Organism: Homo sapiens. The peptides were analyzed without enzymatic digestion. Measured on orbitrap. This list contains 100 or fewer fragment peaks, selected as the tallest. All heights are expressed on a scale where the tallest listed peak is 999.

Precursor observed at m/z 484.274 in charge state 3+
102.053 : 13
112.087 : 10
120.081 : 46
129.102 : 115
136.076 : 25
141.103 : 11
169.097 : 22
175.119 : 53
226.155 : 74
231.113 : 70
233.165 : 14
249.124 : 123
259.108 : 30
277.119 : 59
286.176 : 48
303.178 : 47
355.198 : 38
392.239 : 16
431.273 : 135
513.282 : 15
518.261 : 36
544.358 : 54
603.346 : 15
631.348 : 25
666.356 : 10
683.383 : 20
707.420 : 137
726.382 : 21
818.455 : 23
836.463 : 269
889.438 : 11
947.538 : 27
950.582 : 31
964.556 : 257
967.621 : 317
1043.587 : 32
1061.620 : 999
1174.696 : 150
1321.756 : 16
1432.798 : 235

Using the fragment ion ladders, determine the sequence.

Neutral mass 1449.800 Da (precursor m/z 484.274, 3+).

Here is the y series, read from the C-terminus and starting from water plus a proton (19.018):
y1 175.119: +156.101 = R
y2 303.178: +128.059 = Q
y3 431.273: +128.095 = K
y4 544.358: +113.085 = L/I
y5 707.420: +163.062 = Y
y6 836.463: +129.043 = E
y7 964.556: +128.093 = K
y8 1061.620: +97.064 = P
y9 1174.696: +113.076 = L/I
y10 1321.756: +147.060 = F
MH+ exceeds the last y ion by 129.05, corresponding to E

This spectrum was matched to EFLPKEYIKQR, which has a computed mass of 1449.798 Da. The ladders do not distinguish L from I.

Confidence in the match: confident
Fragment annotation:
1061.620: y8
836.463: y6
964.556: y7
1174.696: y9
707.420: y5
431.273: y3
249.124: a2
226.155: internal PK
277.119: b2
544.358: y4
175.119: y1
303.178: y2
120.081: immonium F
355.198: internal PKE
518.261: internal PKEY
259.108: b2-H2O
947.538: y7-NH3
136.076: immonium Y
631.348: internal PKEYI
818.455: y6-H2O
726.382: b6-H2O
392.239: y9+++
1321.756: y10
102.053: a1
889.438: b7-H2O
112.087: immonium R-NH3